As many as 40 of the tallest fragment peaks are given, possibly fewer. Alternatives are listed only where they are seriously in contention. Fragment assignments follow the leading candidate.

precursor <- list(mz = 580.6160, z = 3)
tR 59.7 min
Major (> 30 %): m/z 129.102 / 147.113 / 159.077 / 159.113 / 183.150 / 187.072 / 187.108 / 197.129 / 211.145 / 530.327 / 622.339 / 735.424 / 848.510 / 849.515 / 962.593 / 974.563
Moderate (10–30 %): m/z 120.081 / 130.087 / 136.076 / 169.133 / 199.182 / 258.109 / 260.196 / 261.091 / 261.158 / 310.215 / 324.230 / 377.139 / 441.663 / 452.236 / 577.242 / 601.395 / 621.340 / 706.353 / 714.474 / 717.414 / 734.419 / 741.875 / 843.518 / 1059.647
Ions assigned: y1-H2O at 129.102, y1-NH3 at 130.087, y1 at 147.113, a2 at 159.077, b2 at 187.072, b3 at 258.109, y2 at 260.196, y13²⁺ at 706.353, y14²⁺ at 741.875
Candidates:
1. DAAALSADEVTAVVELK and a calcium ion in place of two protons (+37.947 Da), position not fixed by the fragments (confidence 40%)

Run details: The sample originates from Triticum aestivum. GFP-tagged wheat proteins TaRACK1B, TaSGT1 and TaHSP90 were transiently expressed in wheat protoplasts and immunoprecipitated to identify their co-purifying interacting proteins by LC-MS/MS. Each run holds the pull-down of one bait protein. Experimental condition: material: protoplasts; genotype: transient expression of TaSGT1-GFP; treatment: bait TaSGT1-GFP; time: 16 h after transfection; extract: immunoprecipitation eluate. Digestion was done with trypsin. The method of fragmentation was HCD.